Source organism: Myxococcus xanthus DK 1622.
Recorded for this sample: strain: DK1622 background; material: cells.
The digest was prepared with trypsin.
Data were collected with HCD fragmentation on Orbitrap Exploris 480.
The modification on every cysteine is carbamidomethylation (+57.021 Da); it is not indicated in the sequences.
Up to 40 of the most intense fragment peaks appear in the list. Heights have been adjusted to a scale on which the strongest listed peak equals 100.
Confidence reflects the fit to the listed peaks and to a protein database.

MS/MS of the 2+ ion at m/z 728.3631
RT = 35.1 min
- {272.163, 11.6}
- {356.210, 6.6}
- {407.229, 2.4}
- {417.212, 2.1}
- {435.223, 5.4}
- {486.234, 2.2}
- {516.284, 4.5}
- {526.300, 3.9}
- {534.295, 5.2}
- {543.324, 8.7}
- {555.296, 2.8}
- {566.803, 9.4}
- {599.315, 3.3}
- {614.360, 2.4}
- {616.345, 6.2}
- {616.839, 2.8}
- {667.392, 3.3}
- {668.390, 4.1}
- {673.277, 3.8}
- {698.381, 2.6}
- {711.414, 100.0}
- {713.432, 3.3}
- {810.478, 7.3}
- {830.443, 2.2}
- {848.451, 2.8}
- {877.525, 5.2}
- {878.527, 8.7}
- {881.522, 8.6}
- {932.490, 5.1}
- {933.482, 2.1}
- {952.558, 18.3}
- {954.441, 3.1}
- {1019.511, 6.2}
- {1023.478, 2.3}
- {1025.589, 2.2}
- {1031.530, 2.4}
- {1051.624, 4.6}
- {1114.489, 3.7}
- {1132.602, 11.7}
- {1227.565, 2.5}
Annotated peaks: 673.277 = b_7, 954.441 = b_10, 1114.489 = b_11, 1227.565 = b_12
Candidate: AADSAEQPALCLIP - 0.70